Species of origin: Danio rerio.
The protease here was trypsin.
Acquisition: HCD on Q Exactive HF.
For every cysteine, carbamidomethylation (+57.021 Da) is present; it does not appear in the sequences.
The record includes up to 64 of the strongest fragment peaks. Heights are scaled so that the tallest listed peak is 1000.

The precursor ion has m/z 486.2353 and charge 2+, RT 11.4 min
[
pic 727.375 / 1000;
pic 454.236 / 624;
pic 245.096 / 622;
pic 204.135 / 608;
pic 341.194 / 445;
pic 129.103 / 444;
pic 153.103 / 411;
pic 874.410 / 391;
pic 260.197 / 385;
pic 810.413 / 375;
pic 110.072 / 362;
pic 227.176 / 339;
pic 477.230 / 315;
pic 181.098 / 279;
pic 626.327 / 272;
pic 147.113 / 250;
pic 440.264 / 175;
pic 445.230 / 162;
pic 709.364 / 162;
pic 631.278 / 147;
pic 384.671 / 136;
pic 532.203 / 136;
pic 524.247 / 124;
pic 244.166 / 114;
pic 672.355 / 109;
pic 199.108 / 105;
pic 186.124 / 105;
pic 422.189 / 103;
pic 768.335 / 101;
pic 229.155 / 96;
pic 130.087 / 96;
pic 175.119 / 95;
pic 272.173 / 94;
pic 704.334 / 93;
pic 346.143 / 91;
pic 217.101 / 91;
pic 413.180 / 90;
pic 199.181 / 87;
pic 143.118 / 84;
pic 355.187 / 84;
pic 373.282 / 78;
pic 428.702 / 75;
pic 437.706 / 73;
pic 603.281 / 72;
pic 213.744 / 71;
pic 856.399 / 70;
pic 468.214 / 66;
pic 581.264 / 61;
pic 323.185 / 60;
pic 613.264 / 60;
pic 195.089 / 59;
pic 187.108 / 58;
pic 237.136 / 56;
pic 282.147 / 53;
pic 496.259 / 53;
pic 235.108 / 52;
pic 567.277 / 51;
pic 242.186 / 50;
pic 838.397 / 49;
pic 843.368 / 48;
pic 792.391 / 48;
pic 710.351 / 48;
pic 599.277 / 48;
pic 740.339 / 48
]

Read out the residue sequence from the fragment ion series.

Precursor at m/z 486.2353 and 2+, hence neutral mass 970.456 Da.

y series, read from the C-terminus, beginning at water plus a proton (19.018):
y1 147.113: +128.095 = K
y2 204.135: +57.022 = G
y3 341.194: +137.059 = H
y4 440.264: +99.070 = V
y? 626.327: +186.063 = possibly W, or A + D, or E + G
y? 727.375: +101.048 = T
y? 874.410: +147.035 = M(+15.99)
MH+ exceeds the last y ion by 97.05, corresponding to P

b ladder (N-terminus first), start = proton (1.007):
b2 245.096: +244.089 = possibly D + E, or M(+15.99) + P
b3 346.143: +101.047 = T
b? 532.203: +186.060 = possibly W, or A + D, or E + G
b? 631.278: +99.075 = V
b? 768.335: +137.057 = H
Whole peptide (MH+, less water) minus the last b ion: 185.12 = possibly G + K

Together the steps give PM(ox)T{186.060}VHGK, with each open stretch written as its mass.

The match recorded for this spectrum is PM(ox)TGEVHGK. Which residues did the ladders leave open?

- GE: calculated 186.064, observed 186.060
Peptide mass: 970.454 Da (calculated).

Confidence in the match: 99%
Interpreted peaks:
imm. H 110.07
y1-H2O 129.10
y1-NH3 130.09
y1 147.11
b2-CH4SO 181.10
y2-H2O 186.12
y2-NH3 187.11
int(HG) 195.09
y2 204.14
a2 217.10
int(VH) 237.14
b2 245.10
b3-CH4SO 282.15
y3-H2O 323.19
y3 341.19
b3 346.14
y7-H2O²⁺ 355.19
b7²⁺ 384.67
b8²⁺ 413.18
y8-H2O²⁺ 428.70
y8²⁺ 437.71
y4 440.26
prec-CH4SO²⁺ 454.24
prec-H2O²⁺ 477.23
b5 532.20
b6-CH4SO 567.28
a6 603.28
b6-H2O 613.26
y6 626.33
b6 631.28
b7-CH4SO 704.33
y7-H2O 709.36
y7-NH3 710.35
y7 727.38
a7 740.34
b7 768.34
y8-CH4SO 810.41
y8-H2O 856.40
y8 874.41